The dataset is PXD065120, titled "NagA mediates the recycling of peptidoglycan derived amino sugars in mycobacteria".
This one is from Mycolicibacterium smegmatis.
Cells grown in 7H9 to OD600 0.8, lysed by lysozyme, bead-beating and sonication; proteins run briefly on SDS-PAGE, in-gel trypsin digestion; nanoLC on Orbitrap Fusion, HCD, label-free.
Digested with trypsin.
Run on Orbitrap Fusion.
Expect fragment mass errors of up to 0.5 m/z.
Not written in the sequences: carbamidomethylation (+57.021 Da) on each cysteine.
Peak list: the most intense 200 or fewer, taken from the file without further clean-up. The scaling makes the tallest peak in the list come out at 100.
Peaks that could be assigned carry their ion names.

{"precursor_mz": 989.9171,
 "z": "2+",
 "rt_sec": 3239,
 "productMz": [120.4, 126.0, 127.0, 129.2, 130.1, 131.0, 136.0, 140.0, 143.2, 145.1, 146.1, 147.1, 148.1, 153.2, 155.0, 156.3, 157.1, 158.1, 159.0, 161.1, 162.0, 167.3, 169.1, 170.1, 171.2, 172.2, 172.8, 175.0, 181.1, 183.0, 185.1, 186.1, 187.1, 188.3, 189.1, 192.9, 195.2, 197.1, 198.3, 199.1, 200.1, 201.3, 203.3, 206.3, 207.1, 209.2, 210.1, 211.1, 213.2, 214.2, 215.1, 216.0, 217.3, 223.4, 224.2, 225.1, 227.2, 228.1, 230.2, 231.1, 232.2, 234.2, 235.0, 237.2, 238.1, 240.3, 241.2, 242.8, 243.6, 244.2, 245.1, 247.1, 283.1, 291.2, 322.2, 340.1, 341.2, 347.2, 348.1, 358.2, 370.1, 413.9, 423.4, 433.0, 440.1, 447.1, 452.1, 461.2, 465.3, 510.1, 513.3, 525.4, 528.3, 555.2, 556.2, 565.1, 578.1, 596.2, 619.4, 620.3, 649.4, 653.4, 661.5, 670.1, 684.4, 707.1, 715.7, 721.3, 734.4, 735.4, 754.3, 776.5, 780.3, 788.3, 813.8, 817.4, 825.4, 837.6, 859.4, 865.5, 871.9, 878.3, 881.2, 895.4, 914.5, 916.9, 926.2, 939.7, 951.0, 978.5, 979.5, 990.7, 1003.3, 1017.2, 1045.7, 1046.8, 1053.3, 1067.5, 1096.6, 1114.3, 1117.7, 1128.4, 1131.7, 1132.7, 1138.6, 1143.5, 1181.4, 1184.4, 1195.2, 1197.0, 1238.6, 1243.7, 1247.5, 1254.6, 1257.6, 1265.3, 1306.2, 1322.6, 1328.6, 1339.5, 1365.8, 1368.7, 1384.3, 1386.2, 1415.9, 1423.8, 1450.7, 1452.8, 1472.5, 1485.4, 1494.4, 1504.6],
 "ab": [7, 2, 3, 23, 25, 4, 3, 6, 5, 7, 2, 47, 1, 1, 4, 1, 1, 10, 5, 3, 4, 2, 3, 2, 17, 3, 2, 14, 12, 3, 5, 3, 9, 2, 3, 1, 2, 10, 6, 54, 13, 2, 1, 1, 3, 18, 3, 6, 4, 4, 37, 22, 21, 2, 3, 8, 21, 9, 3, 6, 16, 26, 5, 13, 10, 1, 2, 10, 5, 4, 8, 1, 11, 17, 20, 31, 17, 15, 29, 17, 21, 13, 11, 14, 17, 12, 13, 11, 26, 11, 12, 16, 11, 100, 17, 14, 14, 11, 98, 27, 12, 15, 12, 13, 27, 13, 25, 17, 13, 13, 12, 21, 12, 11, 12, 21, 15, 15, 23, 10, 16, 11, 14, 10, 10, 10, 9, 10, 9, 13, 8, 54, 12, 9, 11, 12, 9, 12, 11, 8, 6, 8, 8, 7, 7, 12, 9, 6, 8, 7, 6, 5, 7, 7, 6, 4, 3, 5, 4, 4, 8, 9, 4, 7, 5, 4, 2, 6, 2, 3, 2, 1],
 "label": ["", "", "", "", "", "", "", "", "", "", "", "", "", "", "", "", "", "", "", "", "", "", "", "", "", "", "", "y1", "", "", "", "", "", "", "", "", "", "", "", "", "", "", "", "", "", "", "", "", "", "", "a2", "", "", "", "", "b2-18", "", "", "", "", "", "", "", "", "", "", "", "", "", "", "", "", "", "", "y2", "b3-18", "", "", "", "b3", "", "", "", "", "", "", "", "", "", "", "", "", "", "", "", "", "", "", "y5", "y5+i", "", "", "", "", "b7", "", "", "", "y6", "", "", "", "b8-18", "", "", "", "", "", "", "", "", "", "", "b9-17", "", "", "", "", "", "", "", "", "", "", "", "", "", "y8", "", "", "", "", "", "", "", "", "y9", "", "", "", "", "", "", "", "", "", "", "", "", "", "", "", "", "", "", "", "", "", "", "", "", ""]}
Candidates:
1. EIDAGPTNNWM(ox)DPAEM(ox)R, probability 99%
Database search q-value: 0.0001 | Measured neutral mass: 1977.820 Da